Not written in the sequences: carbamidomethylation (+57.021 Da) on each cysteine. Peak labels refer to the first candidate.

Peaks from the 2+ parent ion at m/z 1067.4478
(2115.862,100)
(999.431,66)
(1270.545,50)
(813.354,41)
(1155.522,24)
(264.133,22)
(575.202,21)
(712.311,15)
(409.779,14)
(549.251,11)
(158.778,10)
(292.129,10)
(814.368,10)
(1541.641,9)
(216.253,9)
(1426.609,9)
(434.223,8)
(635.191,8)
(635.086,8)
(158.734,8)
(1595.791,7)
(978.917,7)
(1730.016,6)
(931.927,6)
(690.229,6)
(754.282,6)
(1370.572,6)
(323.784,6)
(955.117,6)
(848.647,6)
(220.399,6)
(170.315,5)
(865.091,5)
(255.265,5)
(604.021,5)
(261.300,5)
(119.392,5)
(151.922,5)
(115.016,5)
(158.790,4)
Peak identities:
| m/z | ion |
|---|---|
| 1155.522 | b11 |
| 1541.641 | b14 |
Best candidate: AEDIENDALSPEEQEECR (prob. 60%)
Neutral mass: 2132.881 Da

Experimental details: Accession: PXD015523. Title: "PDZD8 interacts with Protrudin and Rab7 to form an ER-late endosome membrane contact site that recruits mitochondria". The sample under study is from Homo sapiens. Protease: trypsin. Note that the instrument was Q Exactive Plus. Processing: isotope clusters collapsed and converted to charge 1; other peaks left as measured.